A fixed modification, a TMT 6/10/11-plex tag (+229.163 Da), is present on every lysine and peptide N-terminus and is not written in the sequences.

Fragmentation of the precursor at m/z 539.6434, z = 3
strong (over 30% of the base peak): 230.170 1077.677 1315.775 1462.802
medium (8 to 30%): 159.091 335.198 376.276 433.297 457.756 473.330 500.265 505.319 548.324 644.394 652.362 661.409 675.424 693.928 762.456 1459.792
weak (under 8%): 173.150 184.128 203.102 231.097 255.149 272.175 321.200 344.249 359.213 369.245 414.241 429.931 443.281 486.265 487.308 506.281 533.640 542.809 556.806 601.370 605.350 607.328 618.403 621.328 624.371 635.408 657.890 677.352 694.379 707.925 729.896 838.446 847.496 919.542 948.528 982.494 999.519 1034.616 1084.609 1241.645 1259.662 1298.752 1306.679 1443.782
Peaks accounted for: [(159.091, "immonium W"), (230.170, "tag ion"), (335.198, "b4^2+"), (376.276, "y1"), (487.308, "y2-H2O"), (500.265, "b7^2+"), (505.319, "y2"), (533.640, "precursor-H2O^3+"), (556.806, "b8^2+"), (601.370, "y3-NH3"), (607.328, "y9-H2O^2+"), (618.403, "y3"), (621.328, "b9^2+"), (652.362, "b4-NH3"), (675.424, "y4"), (762.456, "y5"), (838.446, "b5-NH3"), (948.528, "y6"), (982.494, "b7-NH3"), (999.519, "b7"), (1241.645, "b9")]
Ranking:
1. RPGEWSGLEK: 99%
Modifications: only the fixed ones
Formula: C67[13C]8H119N17[15N]2O20
Intensity explained: 34%
Cleavages seen: 6 of 9
Order not shown by the fragments: R1-E4

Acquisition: The sample comes from Canis lupus familiaris. Recorded for this sample: strain: MDCK-II. Digestion was done with trypsin. Instrument | Orbitrap Fusion Lumos.